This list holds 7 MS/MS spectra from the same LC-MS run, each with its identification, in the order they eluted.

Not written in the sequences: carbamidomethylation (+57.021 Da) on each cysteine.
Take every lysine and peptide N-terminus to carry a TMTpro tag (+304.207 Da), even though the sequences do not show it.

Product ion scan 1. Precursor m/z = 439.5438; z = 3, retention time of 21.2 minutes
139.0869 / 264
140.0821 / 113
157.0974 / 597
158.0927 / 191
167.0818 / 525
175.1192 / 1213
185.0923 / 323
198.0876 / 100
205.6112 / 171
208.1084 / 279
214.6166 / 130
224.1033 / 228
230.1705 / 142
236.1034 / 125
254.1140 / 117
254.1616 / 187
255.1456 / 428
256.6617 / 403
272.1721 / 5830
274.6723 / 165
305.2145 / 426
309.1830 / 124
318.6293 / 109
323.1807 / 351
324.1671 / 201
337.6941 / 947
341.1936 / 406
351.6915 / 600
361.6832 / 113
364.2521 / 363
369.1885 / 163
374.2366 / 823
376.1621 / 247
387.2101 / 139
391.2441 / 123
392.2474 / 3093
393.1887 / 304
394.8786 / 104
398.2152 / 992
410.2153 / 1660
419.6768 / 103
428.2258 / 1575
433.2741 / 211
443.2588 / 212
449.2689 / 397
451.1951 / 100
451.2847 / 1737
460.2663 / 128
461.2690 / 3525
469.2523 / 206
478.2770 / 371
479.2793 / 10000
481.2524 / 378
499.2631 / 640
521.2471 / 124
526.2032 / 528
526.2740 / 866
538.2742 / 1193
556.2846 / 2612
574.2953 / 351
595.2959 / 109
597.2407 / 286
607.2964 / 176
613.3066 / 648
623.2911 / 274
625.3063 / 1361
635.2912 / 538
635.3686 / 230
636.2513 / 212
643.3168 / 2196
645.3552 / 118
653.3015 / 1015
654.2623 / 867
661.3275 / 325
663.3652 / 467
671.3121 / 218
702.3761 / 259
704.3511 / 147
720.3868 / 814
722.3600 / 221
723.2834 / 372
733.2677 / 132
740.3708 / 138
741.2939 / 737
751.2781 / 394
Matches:
  SSPSGASS[+79.9663]PR [almost certain, 98%]
Explained intensity: 68%; Backbone bonds with an ion: 8 of 9; Organism: Homo sapiens; Measured neutral mass: 1315.610 Da; Residues the ladder does not order: S7-S8
Fragment ions: [(175.12, "y1"), (272.17, "y2"), (526.20, "y4"), (597.24, "y5"), (654.26, "y6"), (741.29, "y7"), (419.68, "y8^2"), (392.25, "b1"), (479.28, "b2"), (663.37, "b4"), (720.39, "b5"), (158.09, "y1-17"), (254.16, "y2-18"), (255.15, "y2-17"), (341.19, "y3-98"), (428.23, "y4-98"), (214.62, "y4-98^2"), (499.26, "y5-98"), (556.28, "y6-98"), (636.25, "y6-18"), (318.63, "y6-18^2"), (643.32, "y7-98"), (723.28, "y7-18"), (740.37, "y8-98"), (461.27, "b2-18"), (645.36, "b4-18"), (702.38, "b5-18"), (364.25, "a1"), (451.28, "a2"), (635.37, "a4"), (157.10, "internal SP-28"), (167.08, "internal SP-18"), (185.09, "internal SP"), (305.21, "whole tag")]

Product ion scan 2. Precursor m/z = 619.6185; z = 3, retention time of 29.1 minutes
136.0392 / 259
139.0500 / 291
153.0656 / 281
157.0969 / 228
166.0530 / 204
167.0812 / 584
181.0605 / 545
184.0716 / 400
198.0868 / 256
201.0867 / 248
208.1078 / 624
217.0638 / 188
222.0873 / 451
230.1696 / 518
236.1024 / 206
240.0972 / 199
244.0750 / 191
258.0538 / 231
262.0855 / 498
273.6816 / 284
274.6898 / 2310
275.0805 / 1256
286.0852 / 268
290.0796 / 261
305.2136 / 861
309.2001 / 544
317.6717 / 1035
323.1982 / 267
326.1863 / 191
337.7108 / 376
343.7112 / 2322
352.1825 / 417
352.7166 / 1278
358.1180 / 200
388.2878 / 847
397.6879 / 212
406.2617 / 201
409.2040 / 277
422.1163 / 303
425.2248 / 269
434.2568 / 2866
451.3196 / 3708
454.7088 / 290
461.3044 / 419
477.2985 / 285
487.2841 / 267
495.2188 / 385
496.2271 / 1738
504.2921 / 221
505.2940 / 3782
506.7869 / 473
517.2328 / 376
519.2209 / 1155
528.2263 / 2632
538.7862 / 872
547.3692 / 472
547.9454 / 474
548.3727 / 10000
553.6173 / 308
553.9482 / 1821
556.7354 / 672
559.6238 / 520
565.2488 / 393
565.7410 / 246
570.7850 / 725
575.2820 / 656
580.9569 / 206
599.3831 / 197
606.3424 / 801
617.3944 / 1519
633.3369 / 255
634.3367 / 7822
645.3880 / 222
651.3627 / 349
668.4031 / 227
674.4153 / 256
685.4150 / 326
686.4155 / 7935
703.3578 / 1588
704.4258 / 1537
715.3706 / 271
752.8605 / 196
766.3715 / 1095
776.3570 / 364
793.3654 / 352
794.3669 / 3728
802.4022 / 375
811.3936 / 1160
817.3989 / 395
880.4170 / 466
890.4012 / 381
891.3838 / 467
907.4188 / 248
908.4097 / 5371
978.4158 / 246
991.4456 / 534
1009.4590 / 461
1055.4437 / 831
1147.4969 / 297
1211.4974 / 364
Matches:
  EAECNM[+15.9949]SS[+79.9663]PK [almost certain, 99%]
Explained intensity: 56%; Backbone bonds with an ion: 9 of 9; Organism: Homo sapiens; Measured neutral mass: 1855.834 Da; Residues the ladder does not order: none
Fragment ions: [(451.32, "y1"), (548.37, "y2"), (274.69, "y2^2"), (715.37, "y3"), (802.40, "y4"), (434.26, "b1"), (505.29, "b2"), (634.34, "b3"), (794.37, "b4"), (908.41, "b5"), (1055.44, "b6"), (617.39, "y3-98"), (309.20, "y3-98^2"), (704.43, "y4-98"), (352.72, "y4-98^2"), (487.28, "b2-18"), (776.36, "b4-18"), (890.40, "b5-18"), (891.38, "b5-17"), (991.45, "b6-64"), (1211.50, "b8-98"), (406.26, "a1"), (477.30, "a2"), (606.34, "a3"), (766.37, "a4"), (880.42, "a5"), (201.09, "internal AE"), (262.09, "internal NM[+15.9949]"), (275.08, "internal CN"), (290.08, "internal EC"), (422.12, "internal CNM[+15.9949]"), (305.21, "whole tag")]

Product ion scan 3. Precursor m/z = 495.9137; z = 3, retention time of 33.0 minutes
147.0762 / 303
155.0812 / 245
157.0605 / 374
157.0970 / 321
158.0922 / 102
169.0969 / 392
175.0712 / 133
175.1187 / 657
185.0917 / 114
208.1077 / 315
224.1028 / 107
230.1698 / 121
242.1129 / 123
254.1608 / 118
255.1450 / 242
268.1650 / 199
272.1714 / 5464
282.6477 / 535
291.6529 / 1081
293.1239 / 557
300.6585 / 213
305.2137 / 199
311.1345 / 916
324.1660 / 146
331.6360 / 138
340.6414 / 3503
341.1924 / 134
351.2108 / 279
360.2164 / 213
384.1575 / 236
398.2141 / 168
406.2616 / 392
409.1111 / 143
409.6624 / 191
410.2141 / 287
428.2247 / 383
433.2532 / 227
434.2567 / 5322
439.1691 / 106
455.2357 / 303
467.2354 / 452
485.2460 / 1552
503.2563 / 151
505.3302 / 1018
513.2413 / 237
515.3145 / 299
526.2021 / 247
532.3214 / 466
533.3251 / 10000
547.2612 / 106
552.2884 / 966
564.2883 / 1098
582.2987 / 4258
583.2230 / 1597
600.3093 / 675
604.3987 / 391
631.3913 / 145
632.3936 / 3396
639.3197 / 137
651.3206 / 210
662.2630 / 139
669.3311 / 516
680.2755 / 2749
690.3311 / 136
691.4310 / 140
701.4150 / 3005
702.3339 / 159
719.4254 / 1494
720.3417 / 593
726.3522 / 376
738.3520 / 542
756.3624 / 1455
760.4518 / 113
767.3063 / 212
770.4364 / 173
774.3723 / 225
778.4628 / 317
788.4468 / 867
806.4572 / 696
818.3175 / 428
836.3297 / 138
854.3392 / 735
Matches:
  EVVSSPGSS[+79.9663]PR [almost certain, 98%]
Explained intensity: 82%; Backbone bonds with an ion: 10 of 10; Organism: Homo sapiens; Measured neutral mass: 1484.719 Da; Residues the ladder does not order: none
Fragment ions: [(175.12, "y1"), (272.17, "y2"), (439.17, "y3"), (526.20, "y4"), (583.22, "y5"), (680.28, "y6"), (340.64, "y6^2"), (767.31, "y7"), (384.16, "y7^2"), (854.34, "y8"), (434.26, "b1"), (533.33, "b2"), (632.39, "b3"), (719.43, "b4"), (806.46, "b5"), (158.09, "y1-17"), (254.16, "y2-18"), (255.15, "y2-17"), (341.19, "y3-98"), (428.22, "y4-98"), (485.25, "y5-98"), (582.30, "y6-98"), (662.26, "y6-18"), (291.65, "y6-98^2"), (331.64, "y6-18^2"), (669.33, "y7-98"), (756.36, "y8-98"), (836.33, "y8-18"), (515.31, "b2-18"), (701.42, "b4-18"), (788.45, "b5-18"), (406.26, "a1"), (505.33, "a2"), (604.40, "a3"), (691.43, "a4"), (778.46, "a5"), (147.08, "internal SS-28"), (155.08, "internal PG"), (157.06, "internal SS-18"), (157.10, "internal SP-28"), (175.07, "internal SS"), (185.09, "internal SP"), (224.10, "internal SPG-18"), (242.11, "internal SPG"), (409.11, "internal PGSS[+79.9663]"), (305.21, "whole tag")]

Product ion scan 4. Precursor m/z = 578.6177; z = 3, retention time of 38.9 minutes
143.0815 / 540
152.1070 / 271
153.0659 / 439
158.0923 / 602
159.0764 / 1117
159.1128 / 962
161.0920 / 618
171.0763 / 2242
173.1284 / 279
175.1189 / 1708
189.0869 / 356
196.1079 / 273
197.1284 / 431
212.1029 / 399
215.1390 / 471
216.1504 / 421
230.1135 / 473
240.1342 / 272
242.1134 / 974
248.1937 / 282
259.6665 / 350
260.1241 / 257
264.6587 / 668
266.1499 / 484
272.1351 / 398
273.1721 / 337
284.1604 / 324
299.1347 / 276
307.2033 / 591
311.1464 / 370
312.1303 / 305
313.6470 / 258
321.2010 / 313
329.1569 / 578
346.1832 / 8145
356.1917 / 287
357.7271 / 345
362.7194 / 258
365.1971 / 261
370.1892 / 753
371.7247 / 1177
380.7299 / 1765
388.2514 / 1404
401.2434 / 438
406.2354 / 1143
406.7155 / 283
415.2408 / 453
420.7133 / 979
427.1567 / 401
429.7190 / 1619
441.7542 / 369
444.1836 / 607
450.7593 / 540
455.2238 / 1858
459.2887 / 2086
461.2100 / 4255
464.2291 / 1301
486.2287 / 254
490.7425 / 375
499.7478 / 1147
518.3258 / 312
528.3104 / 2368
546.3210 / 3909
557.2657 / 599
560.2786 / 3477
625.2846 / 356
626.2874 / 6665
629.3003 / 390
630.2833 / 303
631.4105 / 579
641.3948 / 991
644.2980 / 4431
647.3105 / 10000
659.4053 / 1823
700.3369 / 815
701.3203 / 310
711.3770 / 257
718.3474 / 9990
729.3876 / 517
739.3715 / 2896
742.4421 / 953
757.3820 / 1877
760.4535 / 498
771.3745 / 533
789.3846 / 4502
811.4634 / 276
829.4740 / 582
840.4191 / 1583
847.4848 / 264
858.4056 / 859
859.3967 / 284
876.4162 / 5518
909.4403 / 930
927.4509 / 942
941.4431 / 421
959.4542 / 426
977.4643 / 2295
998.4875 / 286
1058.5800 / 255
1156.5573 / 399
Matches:
  T[+79.9663]ASLTSAASVDGNR [almost certain, 99%]
Explained intensity: 74%; Backbone bonds with an ion: 12 of 13; Organism: Homo sapiens; Measured neutral mass: 1732.831 Da; Residues the ladder does not order: G12-N13
Fragment ions: [(175.12, "y1"), (346.18, "y3"), (461.21, "y4"), (560.28, "y5"), (647.31, "y6"), (718.35, "y7"), (789.38, "y8"), (876.42, "y9"), (977.46, "y10"), (486.23, "b1"), (557.27, "b2"), (644.30, "b3"), (757.38, "b4"), (158.09, "y1-17"), (272.14, "y2-17"), (329.16, "y3-17"), (444.18, "y4-17"), (629.30, "y6-18"), (630.28, "y6-17"), (700.34, "y7-18"), (701.32, "y7-17"), (771.37, "y8-18"), (858.41, "y9-18"), (859.40, "y9-17"), (959.45, "y10-18"), (459.29, "b2-98"), (546.32, "b3-98"), (626.29, "b3-18"), (659.41, "b4-98"), (739.37, "b4-18"), (760.45, "b5-98"), (840.42, "b5-18"), (847.48, "b6-98"), (927.45, "b6-18"), (998.49, "b7-18"), (1156.56, "b9-18"), (729.39, "a4"), (143.08, "internal AA"), (159.08, "internal AS"), (161.09, "internal TS-28"), (171.08, "internal TS-18"), (189.09, "internal TS"), (197.13, "internal LT-18"), (212.10, "internal SAA-18"), (215.14, "internal LT"), (230.11, "internal SAA"), (242.11, "internal TSA-18"), (260.12, "internal TSA")]

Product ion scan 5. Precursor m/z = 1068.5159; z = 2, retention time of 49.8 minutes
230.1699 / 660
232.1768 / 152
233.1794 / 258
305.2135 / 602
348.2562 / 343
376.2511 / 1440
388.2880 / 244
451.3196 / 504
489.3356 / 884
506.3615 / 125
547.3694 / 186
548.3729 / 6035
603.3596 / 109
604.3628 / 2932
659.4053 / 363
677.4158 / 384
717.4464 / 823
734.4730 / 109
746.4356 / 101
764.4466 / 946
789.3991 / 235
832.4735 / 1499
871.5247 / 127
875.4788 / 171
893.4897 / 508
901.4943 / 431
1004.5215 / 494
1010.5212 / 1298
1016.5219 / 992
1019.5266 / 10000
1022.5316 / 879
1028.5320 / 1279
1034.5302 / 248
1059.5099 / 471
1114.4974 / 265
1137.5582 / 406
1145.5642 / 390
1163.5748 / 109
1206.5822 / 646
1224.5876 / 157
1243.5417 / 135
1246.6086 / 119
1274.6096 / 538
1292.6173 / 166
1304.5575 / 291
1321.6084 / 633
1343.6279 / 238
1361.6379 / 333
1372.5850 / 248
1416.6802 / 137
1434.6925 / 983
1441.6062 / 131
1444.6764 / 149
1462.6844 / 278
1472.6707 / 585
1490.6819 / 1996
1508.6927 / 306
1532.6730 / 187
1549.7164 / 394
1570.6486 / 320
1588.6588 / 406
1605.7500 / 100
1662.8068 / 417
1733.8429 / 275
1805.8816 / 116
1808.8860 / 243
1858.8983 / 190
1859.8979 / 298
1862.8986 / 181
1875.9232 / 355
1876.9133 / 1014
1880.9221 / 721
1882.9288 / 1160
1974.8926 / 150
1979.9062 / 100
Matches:
  ALDIDS[+79.9663]DEESEPK [almost certain, 99%]
Explained intensity: 76%; Backbone bonds with an ion: 12 of 12; Organism: Homo sapiens; Measured neutral mass: 2135.017 Da; Residues the ladder does not order: none
Fragment ions: [(451.32, "y1"), (548.37, "y2"), (677.42, "y3"), (764.45, "y4"), (893.49, "y5"), (1022.53, "y6"), (1137.56, "y7"), (1304.56, "y8"), (1532.67, "y10"), (376.25, "b1"), (489.34, "b2"), (604.36, "b3"), (717.45, "b4"), (832.47, "b5"), (1114.50, "b7"), (1243.54, "b8"), (1372.59, "b9"), (1588.66, "b11"), (659.41, "y3-18"), (746.44, "y4-18"), (875.48, "y5-18"), (1004.52, "y6-18"), (1206.58, "y8-98"), (1321.61, "y9-98"), (1434.69, "y10-98"), (1549.72, "y11-98"), (1662.81, "y12-98"), (901.49, "b6-98"), (1016.52, "b7-98"), (1145.56, "b8-98"), (1274.61, "b9-98"), (1361.64, "b10-98"), (1441.61, "b10-18"), (1490.68, "b11-98"), (1570.65, "b11-18"), (348.26, "a1"), (1019.53, "p-98^2"), (1059.51, "p-18^2"), (305.21, "whole tag")]

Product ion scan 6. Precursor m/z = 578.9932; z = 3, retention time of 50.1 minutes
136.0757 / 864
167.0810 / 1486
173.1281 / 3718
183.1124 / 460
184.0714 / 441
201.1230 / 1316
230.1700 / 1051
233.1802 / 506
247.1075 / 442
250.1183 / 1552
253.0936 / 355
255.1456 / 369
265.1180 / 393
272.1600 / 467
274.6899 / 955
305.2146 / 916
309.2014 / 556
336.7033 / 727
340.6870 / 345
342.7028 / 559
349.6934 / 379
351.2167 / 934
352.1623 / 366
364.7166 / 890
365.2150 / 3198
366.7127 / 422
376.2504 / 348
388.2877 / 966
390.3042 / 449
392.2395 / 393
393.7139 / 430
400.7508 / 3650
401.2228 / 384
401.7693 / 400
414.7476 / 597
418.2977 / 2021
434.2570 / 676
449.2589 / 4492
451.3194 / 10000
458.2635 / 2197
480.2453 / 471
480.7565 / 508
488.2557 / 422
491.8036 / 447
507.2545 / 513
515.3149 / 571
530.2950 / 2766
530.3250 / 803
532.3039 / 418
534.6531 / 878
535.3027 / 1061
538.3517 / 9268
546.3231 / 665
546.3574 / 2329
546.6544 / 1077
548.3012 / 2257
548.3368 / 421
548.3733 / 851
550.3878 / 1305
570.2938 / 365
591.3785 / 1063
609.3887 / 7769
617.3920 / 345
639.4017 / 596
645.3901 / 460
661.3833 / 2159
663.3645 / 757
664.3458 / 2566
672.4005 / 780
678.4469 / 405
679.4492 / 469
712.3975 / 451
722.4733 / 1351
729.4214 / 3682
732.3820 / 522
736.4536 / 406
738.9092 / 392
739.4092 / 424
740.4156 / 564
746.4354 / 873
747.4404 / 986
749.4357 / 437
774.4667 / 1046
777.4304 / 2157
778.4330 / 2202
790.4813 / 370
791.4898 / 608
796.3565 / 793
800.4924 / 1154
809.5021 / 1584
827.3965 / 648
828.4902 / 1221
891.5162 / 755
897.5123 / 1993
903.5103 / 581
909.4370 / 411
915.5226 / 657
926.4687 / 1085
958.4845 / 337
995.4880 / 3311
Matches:
  LQGS[+79.9663]GVSLASK [almost certain, 99%]
Explained intensity: 40%; Backbone bonds with an ion: 8 of 10; Organism: Homo sapiens; Measured neutral mass: 1733.958 Da; Residues the ladder does not order: G3-G5
Fragment ions: [(451.32, "y1"), (538.35, "y2"), (609.39, "y3"), (722.47, "y4"), (809.50, "y5"), (418.30, "b1"), (546.36, "b2"), (827.40, "b5"), (926.47, "b6"), (591.38, "y3-18"), (791.49, "y5-18"), (546.32, "y9-98^2"), (672.40, "b4-98"), (729.42, "b5-98"), (828.49, "b6-98"), (909.44, "b6-17"), (915.52, "b7-98"), (995.49, "b7-18"), (390.30, "a1"), (272.16, "internal SLA"), (305.21, "whole tag")]

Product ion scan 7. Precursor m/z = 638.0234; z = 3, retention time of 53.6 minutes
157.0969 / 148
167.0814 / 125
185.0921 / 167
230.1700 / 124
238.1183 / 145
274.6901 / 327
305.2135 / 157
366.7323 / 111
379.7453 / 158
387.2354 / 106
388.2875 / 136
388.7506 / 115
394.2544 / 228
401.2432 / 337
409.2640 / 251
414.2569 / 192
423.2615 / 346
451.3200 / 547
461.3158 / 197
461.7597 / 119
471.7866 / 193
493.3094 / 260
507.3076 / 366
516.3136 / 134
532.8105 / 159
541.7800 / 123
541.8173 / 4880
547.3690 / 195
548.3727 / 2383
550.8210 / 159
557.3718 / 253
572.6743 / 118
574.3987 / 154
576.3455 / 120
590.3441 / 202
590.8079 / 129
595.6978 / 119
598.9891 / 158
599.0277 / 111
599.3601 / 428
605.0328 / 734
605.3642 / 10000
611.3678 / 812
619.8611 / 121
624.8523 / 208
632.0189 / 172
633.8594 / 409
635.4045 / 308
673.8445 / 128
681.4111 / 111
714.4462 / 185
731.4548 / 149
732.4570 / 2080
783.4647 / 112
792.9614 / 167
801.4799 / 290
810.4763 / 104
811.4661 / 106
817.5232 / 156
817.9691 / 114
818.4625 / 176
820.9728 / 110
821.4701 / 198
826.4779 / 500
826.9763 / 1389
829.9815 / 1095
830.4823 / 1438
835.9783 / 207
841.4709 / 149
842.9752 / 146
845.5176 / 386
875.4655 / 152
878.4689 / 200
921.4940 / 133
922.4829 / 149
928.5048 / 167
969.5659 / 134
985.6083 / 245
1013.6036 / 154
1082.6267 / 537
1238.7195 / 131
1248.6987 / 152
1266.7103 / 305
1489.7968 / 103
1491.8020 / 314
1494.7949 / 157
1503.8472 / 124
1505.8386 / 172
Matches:
  RLPSSPAS[+79.9663]PSPK [almost certain, 99%]
Explained intensity: 67%; Backbone bonds with an ion: 10 of 11; Organism: Homo sapiens; Measured neutral mass: 1911.048 Da; Residues the ladder does not order: P3-S4
Fragment ions: [(451.32, "y1"), (548.37, "y2"), (274.69, "y2^2"), (635.40, "y3"), (732.46, "y4"), (366.73, "y4^2"), (461.32, "b1"), (574.40, "b2"), (379.75, "b4^2"), (845.52, "b5"), (423.26, "b5^2"), (471.79, "b6^2"), (1013.60, "b7"), (507.31, "b7^2"), (590.81, "b8^2"), (714.45, "y4-18"), (801.48, "y5-98"), (401.24, "y5-98^2"), (969.57, "y7-98"), (557.37, "b2-17"), (414.26, "b5-18^2"), (1082.63, "b8-98"), (541.82, "b8-98^2"), (590.34, "b9-98^2"), (1266.71, "b10-98"), (633.86, "b10-98^2"), (673.84, "b10-18^2"), (817.52, "a5"), (985.61, "a7"), (605.36, "p-98^3"), (632.02, "p-18^3"), (157.10, "internal PS-28"), (167.08, "internal PS-18"), (185.09, "internal PS"), (305.21, "whole tag")]

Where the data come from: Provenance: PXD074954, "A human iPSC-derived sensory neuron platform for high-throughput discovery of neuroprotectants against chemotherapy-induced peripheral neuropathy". The sample is from Homo sapiens. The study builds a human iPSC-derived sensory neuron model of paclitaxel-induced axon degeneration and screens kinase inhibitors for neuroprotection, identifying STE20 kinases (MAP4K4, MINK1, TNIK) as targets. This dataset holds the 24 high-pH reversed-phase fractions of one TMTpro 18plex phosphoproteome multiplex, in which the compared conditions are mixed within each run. The proteins were cleaved with trypsin. MS2 spectra: HCD, acquired on Orbitrap Ascend.